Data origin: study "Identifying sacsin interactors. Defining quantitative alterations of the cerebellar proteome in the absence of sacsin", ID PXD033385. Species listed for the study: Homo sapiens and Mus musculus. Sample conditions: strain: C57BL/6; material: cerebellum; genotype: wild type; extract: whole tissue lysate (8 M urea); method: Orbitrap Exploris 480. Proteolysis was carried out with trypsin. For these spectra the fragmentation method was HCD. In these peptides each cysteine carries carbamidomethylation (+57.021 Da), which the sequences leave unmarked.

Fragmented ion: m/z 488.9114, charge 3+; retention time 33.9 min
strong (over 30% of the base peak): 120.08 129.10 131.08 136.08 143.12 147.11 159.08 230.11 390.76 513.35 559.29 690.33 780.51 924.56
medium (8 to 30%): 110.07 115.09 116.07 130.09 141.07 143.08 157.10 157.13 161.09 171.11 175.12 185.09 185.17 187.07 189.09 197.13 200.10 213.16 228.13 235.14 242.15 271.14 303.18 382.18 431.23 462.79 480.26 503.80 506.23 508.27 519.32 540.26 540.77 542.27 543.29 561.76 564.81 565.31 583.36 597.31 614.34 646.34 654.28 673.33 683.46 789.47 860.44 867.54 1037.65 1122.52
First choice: VYENVGLMQQQR - firm
Modifications: none
Theoretical neutral mass: 1463.7191 Da
Precursor mass error: -4.6 ppm
Backbone bonds with an ion: 7 of 11
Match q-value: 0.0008
Protein's organism: Mus musculus
Stretches of unproven order: V1-N4, G6-L7
Fragment ions: 136.08 immonium Y; 175.12 y1; 235.14 a2; 271.14 int NVG; 303.18 y2; 431.23 y3; 480.26 y8++; 506.23 b4; 542.27 y4-NH3; 559.29 y4; 690.33 y5; 860.44 y7